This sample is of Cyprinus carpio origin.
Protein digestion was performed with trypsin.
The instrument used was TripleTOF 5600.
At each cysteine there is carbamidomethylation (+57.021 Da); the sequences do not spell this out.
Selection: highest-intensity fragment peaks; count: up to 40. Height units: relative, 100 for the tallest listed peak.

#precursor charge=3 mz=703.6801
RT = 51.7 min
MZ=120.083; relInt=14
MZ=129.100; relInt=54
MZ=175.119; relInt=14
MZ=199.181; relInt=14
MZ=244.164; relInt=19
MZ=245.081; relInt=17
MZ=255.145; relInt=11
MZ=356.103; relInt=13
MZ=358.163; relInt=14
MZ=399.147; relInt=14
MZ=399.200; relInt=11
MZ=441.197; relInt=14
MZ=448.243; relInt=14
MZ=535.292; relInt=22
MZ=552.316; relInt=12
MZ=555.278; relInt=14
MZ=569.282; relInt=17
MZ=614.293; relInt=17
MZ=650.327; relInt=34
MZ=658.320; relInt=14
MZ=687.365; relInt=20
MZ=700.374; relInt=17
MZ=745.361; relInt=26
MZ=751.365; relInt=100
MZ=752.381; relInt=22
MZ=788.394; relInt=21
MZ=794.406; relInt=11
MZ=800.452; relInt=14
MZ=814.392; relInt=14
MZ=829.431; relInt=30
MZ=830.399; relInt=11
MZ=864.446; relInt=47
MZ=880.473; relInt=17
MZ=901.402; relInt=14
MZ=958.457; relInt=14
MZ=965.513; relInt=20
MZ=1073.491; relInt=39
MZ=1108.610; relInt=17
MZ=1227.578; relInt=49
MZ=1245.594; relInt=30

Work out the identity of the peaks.
y(5)+ 535.292, y(6)+ +D 650.327, y(7)+ +T 751.365, y(8)+ +I 864.446, y(9)+ +T 965.513, b(6)+ 700.374, b(7)+ +E 829.431, b(8)+ +E 958.457, b(9)+ +D 1073.491, b(11)+ +AT 1245.594, y(7)-CH4SO+ 687.365, y(8)-CH4SO+ 800.452, b(5)-H2O+ 569.282, b(11)-H2O+ 1227.578, b(11)-H2O++ 614.293, b(15)-H2O++ 814.392, internal-EDL 358.163

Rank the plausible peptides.
KITEDLEEDATITDAM(ox)IKG, probability 99%

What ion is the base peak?
m/z 751.365 corresponds to y(7)+, i.e. the last 7 residues (TDAMIKG), charge 1+.

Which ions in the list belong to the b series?
b6, b7, b8, b9 and b11.